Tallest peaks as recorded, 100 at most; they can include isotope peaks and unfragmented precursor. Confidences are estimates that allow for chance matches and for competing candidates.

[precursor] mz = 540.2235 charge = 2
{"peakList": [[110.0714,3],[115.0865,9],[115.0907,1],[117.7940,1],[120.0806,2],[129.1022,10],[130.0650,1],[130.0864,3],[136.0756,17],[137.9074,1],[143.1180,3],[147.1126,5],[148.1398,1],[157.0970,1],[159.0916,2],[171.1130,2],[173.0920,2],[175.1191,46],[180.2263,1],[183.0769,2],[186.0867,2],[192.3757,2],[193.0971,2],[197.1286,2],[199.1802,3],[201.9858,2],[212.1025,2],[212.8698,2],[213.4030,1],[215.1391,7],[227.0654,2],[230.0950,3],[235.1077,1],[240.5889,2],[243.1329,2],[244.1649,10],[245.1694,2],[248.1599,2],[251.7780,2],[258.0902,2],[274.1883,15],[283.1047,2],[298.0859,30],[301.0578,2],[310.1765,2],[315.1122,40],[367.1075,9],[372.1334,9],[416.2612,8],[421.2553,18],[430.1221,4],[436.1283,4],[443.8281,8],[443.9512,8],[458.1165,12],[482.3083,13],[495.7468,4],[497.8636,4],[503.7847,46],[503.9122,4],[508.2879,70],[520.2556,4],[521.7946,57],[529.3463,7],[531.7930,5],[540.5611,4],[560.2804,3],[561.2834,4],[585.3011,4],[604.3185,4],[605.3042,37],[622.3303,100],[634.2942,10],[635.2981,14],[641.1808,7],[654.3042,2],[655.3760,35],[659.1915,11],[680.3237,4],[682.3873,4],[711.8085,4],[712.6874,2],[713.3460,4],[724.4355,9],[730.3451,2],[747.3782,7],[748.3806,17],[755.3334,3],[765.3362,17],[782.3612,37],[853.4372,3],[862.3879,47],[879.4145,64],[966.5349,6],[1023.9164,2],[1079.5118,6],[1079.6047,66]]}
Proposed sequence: unidentified
Measured neutral mass: 1078.432 Da

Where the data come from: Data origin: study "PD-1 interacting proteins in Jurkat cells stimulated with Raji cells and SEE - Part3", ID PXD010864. Sample origin: Homo sapiens. Experimental condition: strain: Jurkat T cells with Raji B cells; material: cell lysate; extract: Strep-Tactin affinity purification of PD-1 complexes. Digest: trypsin. Spectrometer: Orbitrap Fusion Lumos. Fragment m/z values are singly charged equivalents where a charge could be assigned, and as recorded otherwise.